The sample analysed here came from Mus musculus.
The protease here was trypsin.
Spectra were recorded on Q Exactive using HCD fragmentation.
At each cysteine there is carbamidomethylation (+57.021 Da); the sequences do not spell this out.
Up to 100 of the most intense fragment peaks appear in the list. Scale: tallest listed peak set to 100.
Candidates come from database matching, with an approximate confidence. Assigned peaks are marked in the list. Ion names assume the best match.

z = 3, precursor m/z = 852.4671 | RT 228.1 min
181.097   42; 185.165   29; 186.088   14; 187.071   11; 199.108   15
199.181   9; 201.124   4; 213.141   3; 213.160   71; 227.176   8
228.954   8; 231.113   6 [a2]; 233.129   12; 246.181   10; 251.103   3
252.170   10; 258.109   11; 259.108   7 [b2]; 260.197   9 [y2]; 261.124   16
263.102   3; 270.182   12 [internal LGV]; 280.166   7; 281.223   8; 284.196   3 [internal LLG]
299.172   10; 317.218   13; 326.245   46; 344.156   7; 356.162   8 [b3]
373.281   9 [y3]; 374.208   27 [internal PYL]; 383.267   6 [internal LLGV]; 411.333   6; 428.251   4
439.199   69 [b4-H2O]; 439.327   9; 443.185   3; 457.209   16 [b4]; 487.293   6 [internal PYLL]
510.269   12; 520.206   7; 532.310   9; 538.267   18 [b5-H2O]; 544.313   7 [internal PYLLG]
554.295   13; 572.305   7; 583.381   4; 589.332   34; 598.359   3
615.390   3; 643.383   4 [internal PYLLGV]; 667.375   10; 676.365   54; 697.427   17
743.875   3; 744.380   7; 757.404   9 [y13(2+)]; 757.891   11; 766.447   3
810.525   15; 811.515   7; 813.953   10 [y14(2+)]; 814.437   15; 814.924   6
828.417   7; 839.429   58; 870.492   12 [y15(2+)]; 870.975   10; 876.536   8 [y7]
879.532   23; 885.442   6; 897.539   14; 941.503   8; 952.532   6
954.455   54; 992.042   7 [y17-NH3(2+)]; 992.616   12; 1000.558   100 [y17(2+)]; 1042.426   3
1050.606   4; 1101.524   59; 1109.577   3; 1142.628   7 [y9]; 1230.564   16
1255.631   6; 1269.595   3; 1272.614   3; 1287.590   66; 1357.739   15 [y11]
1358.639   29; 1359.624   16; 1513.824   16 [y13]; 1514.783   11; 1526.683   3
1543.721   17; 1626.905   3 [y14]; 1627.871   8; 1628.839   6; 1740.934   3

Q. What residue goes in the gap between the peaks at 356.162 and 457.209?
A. That is a gap of 101.047, so it matches threonine (T) (residue mass 101.048).

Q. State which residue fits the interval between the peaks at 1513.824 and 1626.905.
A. The gap amounts to 113.081; the matching residue is leucine or isoleucine (L/I) at residue mass 113.084.

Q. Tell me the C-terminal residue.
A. It is lysine (K).

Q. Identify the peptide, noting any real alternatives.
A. (pyro)-QFPTVPYLLGVTNHEFGWLLLK [highly likely, 90%]
Probable second peptide in the scan: VLILGSGGLSIGQAGEFDYSGSQAVK [z=3] - b2 213.16, y2 246.18, y3 317.22, b3 326.25, b4 439.33, y5 532.31, b6 583.38, y6 589.33, y7 676.37, b8 697.43, y8 839.43, b10 897.54, y9 954.46, y10 1101.52, y11 1230.56, y12 1287.59